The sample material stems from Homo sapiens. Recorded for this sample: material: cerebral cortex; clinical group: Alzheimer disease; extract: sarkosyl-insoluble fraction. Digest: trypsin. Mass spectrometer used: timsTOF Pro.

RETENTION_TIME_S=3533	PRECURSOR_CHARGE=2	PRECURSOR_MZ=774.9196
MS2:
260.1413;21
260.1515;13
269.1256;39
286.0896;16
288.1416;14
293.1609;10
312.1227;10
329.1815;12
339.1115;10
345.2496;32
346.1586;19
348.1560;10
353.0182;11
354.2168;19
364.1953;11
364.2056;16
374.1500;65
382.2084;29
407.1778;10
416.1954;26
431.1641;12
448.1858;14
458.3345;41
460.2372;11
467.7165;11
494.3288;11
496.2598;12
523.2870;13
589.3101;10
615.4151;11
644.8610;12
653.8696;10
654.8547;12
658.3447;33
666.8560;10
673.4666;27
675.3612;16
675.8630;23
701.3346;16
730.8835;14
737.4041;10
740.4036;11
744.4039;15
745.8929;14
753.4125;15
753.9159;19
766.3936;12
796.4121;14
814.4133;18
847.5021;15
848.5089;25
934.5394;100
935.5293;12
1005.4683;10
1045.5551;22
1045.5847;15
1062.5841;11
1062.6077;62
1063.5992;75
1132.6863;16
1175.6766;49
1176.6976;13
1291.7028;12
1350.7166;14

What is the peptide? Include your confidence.
AQC[Propionamide]IQSMTR[Deamidated]LVVK
Assignment confidence: 0.90
Alternatives: nothing close

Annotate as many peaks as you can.
345.2496 is y3, 458.3345 is y4, 615.4151 is y5, 847.5021 is y7, 934.5394 is y8, 1062.6077 is y9, 1175.6766 is y10, 675.3612 is y11++, 374.1500 is b3, 1045.5847 is y9-NH3, 523.2870 is y9-NH3++, 666.8560 is y11-NH3++, 730.8835 is y12-NH3++, 346.1586 is a3, 766.3936 is parent-NH3++, 329.1815 is int. IQS, 416.1954 is int. QC[Propionamide]I, 448.1858 is int. QSMT, 675.8630 is y11++ isotope

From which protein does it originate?
Septin-4 (SEPTIN4, O43236), residues 409 to 421.

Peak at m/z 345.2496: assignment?
m/z 345.2496 = y3; the last 3 residues (VVK), charge 1+.

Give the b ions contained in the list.
b3.

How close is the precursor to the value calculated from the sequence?
Since the calculated m/z is 774.9155, the error works out to +5.3 ppm.